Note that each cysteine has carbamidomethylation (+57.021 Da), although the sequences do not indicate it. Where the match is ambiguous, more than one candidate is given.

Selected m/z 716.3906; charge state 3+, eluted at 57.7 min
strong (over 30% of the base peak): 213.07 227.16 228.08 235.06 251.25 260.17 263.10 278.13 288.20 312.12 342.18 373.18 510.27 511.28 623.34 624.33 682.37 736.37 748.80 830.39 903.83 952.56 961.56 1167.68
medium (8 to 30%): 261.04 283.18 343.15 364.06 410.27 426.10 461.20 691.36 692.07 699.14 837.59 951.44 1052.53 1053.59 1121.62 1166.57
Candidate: LLDFYNSQNTNTLLHLLK (prob. 99%)
Mods: none
Monoisotopic mass: 2146.1423 Da
Precursor mass error: +3.6 ppm
Intensity explained: 48%
Backbone bonds with an ion: 14 of 17
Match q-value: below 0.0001
From protein: Uncharacterized HTH-type transcriptional regulator YdfL (ydfL, P96690)
Measured neutral mass: 2146.150 Da
Residues whose order the peaks leave open: S7-Q8, L17-K18
Ions assigned:
y2	260.17
y3	373.18
y4	510.27
y5	623.34
y5++	312.12
y6	736.37
y7	837.59
y8	951.44
y9	1052.53
y10	1166.57
y12++	691.36
y13++	748.80
y14++	830.39
y15++	903.83
b2	227.16
b3	342.18
a4 or y12+++	461.20

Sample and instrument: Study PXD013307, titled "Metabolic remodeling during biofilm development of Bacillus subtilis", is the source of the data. Taxonomy: Bacillus subtilis subsp. subtilis NCIB 3610 = ATCC 6051 = DSM 10. Cell pellets lysed in 6 M guanidine HCl with heating, methanol precipitation, reduction/alkylation (TCEP/CAA) in urea, overnight trypsin digestion, Strata-X desalting; peptides analysed by nanoLC-MS/MS on Orbitrap instruments. Sample conditions: strain: NCIB 3610; material: pellicle biofilm cells; time: 32 h. Cleavage enzyme: trypsin. Fragmented using HCD. Expect fragment mass errors of up to 0.5 m/z.